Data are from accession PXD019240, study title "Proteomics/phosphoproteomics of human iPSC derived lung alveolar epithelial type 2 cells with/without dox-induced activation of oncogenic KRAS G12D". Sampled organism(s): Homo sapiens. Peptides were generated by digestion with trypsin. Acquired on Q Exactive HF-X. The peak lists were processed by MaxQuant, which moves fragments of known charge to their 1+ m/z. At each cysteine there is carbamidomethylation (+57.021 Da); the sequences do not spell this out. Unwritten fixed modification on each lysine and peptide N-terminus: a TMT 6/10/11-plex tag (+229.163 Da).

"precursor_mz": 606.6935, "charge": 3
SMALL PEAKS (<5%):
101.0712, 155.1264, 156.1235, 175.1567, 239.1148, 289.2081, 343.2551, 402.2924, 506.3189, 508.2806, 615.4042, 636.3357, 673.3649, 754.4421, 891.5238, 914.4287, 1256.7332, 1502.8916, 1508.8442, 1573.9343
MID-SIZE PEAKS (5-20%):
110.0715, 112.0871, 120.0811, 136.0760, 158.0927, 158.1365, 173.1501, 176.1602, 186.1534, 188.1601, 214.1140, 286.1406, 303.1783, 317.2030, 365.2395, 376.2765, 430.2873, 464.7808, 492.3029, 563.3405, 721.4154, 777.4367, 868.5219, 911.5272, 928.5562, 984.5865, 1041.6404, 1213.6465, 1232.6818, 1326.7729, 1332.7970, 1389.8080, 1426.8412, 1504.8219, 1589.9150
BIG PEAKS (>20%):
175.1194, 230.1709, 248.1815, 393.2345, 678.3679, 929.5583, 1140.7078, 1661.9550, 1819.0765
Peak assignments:
- y1 +R, 175.1194
- y2 +Q, 303.1783
- y6, 928.5562
- y6(2+), 464.7808
- y7 +L, 1041.6404
- y8 +V, 1140.7078
- y10 +AD, 1326.7729
- b1 +Y, 393.2345
- b2 +V, 492.3029
- b3 +A, 563.3405
- b4 +D, 678.3679
- b5 +V, 777.4367
- y1-NH3, 158.0927
- y6-NH3, 911.5272
- a1, 365.2395
- internal VAD, 286.1406
- internal PGKNQ, 754.4421
- imm(Q), 101.0712
- imm(R-NH3), 112.0871
- imm(Y), 136.0760
- tag ion, 230.1709
What it could be:
* YVADVLPGKNQR, 99%
Monoisotopic mass: 1817.0565 Da
Precursor mass error: +1.2 ppm
Matched intensity: 42%
From protein: B box and SPRY domain-containing protein (BSPRY, Q5W0U4)
Stretches of unproven order: P7-N10